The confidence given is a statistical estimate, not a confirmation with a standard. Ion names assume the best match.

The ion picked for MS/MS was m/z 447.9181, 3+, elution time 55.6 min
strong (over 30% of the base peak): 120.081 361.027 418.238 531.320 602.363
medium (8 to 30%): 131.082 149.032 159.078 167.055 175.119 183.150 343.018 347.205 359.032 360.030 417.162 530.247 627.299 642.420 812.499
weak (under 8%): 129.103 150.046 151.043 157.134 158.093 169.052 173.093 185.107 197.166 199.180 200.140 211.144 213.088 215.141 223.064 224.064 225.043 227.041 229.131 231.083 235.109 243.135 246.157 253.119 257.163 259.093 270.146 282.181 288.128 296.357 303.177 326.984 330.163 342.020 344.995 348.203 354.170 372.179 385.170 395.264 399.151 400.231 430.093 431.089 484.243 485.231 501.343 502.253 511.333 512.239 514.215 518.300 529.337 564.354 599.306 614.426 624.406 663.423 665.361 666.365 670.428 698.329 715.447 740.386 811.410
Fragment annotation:
175.12,y1
246.16,y2
347.21,y3
418.24,y4
531.32,y5
602.36,y6
715.45,y7
812.50,y8
159.08,b2
417.16,b4
530.25,b5
627.30,b6
740.39,b7
158.09,y1-NH3
229.13,y2-NH3
400.23,y4-H2O
257.16,y5-H2O++
399.15,b4-H2O
512.24,b5-H2O
131.08,a2
502.25,a5
599.31,a6
282.18,int. PIA
372.18,int. EEL
395.26,int. LPIA
ID: SAEELPIALATAR, high, 99%
PTMs: none | Elemental formula: C58H100N16O20 | Theoretical neutral mass: 1340.7300 Da | Precursor error: +1.9 ppm | Share of listed intensity explained: 38% | From protein: Biotin carboxylase (accC, Q57DK3)

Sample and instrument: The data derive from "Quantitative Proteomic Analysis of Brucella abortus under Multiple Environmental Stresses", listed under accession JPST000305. The sample analysed here came from Brucella abortus. Conditions of this sample: strain: 104-M; material: cells. Proteolytic enzyme: trypsin. Acquired on Q Exactive.